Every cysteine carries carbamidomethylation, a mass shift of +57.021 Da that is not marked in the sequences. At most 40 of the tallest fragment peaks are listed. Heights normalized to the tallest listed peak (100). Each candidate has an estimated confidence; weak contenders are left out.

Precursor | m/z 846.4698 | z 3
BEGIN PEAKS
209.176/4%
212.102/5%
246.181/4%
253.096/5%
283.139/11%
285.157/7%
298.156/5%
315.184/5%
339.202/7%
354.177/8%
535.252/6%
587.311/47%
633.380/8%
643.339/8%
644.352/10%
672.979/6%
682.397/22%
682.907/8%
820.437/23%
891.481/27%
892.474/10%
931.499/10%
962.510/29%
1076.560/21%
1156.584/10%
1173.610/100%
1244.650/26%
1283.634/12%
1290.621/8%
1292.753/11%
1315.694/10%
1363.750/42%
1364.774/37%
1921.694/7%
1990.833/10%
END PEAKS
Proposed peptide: KWKPLQGVGNLAAPNAATSSAVEVK selected as M+1 - strong, 90%
Elemental formula: C113H186N32O34; Theoretical neutral mass: 2535.3809 Da; Bonds covered: 9 of 24; From protein: NK-tumor recognition protein (NKTR, P30414); Location: 1225-1249; Residues the ladder does not order: K1-W2, K3-L11, T18-E23, V24-K25
Ion assignments: 246.181 [y2]; 820.437 [y8]; 891.481 [y9]; 962.510 [y10]; 1076.560 [y11]; 1173.610 [y12]; 587.311 [y12++]; 1244.650 [y13]; 1315.694 [y14]; 315.184 [b2]; 1292.753 [b12]; 682.397 [b13++]; 1156.584 [y12-NH3]; 298.156 [b2-NH3]; 212.102 [internal PN]; 283.139 [internal APN]; 285.157 [internal QGV]; 339.202 [internal PLQ]; 354.177 [internal AAPN]

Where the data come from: Derived from Homo sapiens. Recorded for this sample: strain: U2OS; treatment: hydroxyurea; time: 2 h; extract: His10-SUMO-2 conjugate purification (denaturing). Proteins were proteolysed with trypsin. Tandem mass spectra were obtained by HCD.